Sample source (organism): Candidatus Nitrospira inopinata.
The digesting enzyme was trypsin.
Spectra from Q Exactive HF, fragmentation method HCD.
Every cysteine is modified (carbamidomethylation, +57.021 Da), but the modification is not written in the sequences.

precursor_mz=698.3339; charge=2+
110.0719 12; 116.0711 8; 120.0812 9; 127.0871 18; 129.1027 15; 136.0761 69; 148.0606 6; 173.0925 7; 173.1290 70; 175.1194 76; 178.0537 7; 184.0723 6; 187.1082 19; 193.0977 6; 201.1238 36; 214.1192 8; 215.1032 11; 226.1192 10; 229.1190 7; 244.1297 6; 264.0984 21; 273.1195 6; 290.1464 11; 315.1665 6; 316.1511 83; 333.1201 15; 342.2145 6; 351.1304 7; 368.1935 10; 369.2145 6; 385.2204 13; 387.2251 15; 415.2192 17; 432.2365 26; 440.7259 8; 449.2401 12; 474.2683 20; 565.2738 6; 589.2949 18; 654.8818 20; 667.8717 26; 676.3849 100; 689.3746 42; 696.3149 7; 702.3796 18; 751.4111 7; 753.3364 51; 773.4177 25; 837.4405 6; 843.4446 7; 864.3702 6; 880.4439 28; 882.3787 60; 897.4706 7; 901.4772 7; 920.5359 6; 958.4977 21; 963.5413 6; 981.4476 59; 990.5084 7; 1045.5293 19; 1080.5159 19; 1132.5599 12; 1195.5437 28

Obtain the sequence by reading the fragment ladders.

The precursor has m/z 698.3339 and charge 2+, which gives a neutral mass of 1394.653 Da.

Start at 19.018 (water plus a proton) and follow the y series from the C-terminus:
y1 175.1194: +156.1016 = R
y2 290.1464: +115.0270 = D
y4 565.2738: +275.1274 = possibly F + Q, or K + M(+15.99) (order not shown)
y5 696.3149: +131.0411 = M
y6 753.3364: +57.0215 = G
y7 882.3787: +129.0423 = E
y8 981.4476: +99.0689 = V
y9 1080.5159: +99.0683 = V
y10 1195.5437: +115.0278 = D
What remains between the final y ion and the whole peptide (MH+)? 200.12 = possibly L/I + S, or T + V (order not shown)

b series, N-terminal end first, starting from the mass of a proton (1.007):
b2 201.1238: +200.1165 = possibly L/I + S, or T + V (order not shown)
b3 316.1511: +115.0273 = D
b4 415.2192: +99.0681 = V

Reading, N- to C-terminus: <gap 200.1165>DVVEGM<gap 275.1274>DR (unresolved stretches are given as masses).

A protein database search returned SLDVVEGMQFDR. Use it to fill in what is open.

- SL: calculated 200.116, observed 200.1165
- QF: calculated 275.127, observed 275.1274
Its calculated mass is 1394.650 Da, and the precursor gives 1394.653.

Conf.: high, 99%
Matched peaks:
- immonium F, 120.08
- a2, 173.13
- y1, 175.12
- int DV-CO, 187.11
- b2, 201.12
- int DV, 215.10
- int LD, 229.12
- y2-NH3, 273.12
- y2, 290.15
- b3, 316.15
- a4, 387.23
- b4, 415.22
- y4, 565.27
- y5, 696.31
- y6, 753.34
- y7-H2O, 864.37
- y7, 882.38
- y8, 981.45
- y9, 1080.52
- y10, 1195.54